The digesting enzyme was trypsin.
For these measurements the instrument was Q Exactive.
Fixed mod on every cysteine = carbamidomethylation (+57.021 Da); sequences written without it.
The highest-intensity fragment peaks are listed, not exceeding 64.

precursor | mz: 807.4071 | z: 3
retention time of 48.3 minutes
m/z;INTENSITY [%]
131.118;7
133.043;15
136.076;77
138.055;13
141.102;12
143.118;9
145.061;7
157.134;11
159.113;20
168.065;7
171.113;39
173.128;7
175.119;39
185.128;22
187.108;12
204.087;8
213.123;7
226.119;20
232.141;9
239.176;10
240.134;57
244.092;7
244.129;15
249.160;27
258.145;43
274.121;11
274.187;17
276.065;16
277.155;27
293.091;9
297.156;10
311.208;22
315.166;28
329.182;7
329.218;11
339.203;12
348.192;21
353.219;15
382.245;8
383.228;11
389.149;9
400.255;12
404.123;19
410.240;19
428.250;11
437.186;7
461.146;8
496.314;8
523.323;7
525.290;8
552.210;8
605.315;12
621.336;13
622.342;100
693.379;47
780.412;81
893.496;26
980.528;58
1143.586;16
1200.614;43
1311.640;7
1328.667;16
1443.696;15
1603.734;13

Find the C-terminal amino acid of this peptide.
That is arginine (R).

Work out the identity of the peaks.
y1 175.12
y2 274.19
y4 525.29
y5 622.34
y6 693.38
y7 780.41
y8 893.50
y9 980.53
y10 1143.59
y11 1200.61
y12 1328.67
y13 1443.70
y14 1603.73
b2 171.11
b3 258.15
b5 428.25
y5-NH3 605.32
y12-NH3 1311.64
b3-H2O 240.13
b4-H2O 339.20
b5-H2O 410.24
b6-H2O 523.32
a2 143.12
a5 400.26
GS internal 145.06
AL-CO internal 157.13
SV-CO internal 159.11
AL internal 185.13
SV internal 187.11
GSV-H2O internal 226.12
DQ internal 244.09
GSV internal 244.13
LY-CO internal 249.16
LC internal 274.12
CD internal 276.07
LY internal 277.16
GSVA internal 315.17
ALY internal 348.19
LCD internal 389.15
CDQ internal 404.12
YLC internal 437.19
CDQG internal 461.15
YLCD internal 552.21
Imm-C(cam) 133.04
Imm-Y 136.08

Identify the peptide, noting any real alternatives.
#1 LGSVALYLCDQGYSLSAPNHVR | 0.99